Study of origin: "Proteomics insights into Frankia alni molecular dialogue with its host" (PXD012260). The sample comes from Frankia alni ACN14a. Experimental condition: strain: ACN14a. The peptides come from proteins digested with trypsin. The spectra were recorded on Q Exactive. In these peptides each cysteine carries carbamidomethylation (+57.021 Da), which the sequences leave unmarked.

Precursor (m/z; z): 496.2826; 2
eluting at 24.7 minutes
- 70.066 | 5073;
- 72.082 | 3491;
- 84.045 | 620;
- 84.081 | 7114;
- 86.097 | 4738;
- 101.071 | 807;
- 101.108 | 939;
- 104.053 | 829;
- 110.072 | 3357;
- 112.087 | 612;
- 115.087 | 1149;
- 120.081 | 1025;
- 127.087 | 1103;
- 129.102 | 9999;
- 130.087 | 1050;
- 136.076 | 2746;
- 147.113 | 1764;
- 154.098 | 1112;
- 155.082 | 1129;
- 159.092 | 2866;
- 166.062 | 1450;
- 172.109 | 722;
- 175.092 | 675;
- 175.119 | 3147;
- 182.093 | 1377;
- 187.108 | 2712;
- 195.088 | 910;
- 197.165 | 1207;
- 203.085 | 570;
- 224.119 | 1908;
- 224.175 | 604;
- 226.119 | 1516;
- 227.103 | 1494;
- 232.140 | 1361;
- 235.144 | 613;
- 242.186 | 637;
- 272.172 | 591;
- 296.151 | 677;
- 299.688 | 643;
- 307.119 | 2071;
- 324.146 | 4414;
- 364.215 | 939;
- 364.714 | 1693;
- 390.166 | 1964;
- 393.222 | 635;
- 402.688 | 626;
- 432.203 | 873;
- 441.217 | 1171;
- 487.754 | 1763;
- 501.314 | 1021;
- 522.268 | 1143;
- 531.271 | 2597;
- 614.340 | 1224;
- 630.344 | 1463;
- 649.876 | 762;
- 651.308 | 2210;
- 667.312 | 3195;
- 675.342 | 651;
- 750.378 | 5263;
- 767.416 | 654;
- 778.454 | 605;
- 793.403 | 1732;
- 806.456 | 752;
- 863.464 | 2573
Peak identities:
  72.08 V immonium
  84.05 E-H2O immonium
  84.08 K-NH3 immonium
  86.10 L/I immonium
  101.11 a1
  112.09 R-NH3 immonium
  120.08 F immonium
  175.12 y1
  224.18 b2-H2O
  242.19 b2
  393.22 y3
  522.27 y4
  651.31 y5
  750.38 y6
  863.46 y7
Likeliest peptide: KLVEEFAR, secure, 99%
Mass error: +0.8 ppm
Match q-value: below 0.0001
Protein's organism: Frankia alni
Observed mass: 990.551 Da
Order not fixed by the main ion series: F6-A7